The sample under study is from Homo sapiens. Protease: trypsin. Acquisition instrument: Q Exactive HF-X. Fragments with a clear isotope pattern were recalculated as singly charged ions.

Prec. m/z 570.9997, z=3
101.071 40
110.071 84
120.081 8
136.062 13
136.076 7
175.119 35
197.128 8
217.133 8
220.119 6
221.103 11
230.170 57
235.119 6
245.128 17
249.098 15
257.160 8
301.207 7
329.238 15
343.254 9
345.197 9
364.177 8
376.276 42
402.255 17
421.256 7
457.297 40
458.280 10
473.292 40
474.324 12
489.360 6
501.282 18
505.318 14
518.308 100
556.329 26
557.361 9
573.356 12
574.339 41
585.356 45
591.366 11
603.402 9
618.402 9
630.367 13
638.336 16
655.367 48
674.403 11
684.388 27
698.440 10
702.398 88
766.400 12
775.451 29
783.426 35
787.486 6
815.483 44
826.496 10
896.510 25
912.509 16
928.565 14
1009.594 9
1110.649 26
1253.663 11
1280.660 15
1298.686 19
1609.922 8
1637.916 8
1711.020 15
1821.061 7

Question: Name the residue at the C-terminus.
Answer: Arginine, symbol R.

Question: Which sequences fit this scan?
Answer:
- [TMT6plex]-ATATQLLQHPFVR [0.99]

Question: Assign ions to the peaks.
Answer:
imm Q	101.071
imm H	110.071
imm F	120.081
y1+	175.119
int(PF-CO)	217.133
tag ion	230.170
int(HP)	235.119
int(PF)	245.128
y2-NH3+	257.160
b1+	301.207
b2+	402.255
y3+	421.256
b3+	473.292
y4-NH3+	501.282
y4+	518.308
b4-H2O+	556.329
b4+	574.339
y5-NH3+	638.336
y5+	655.367
a5+	674.403
b5-H2O+	684.388
b5+	702.398
y6-NH3+	766.400
y6+	783.426
a6+	787.486
b6+	815.483
y7+	896.510
b7+	928.565
y8+	1009.594

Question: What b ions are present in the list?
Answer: b1, b2, b3, b4, b5, b6 and b7.

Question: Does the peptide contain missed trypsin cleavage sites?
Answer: The peptide contains none.

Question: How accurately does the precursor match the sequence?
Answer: theoretical_mz=570.9999; error=-0.4 ppm.

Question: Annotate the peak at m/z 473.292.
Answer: Assignment for m/z 473.292: b3+, i.e. the first 3 residues (ATA), charge 1+.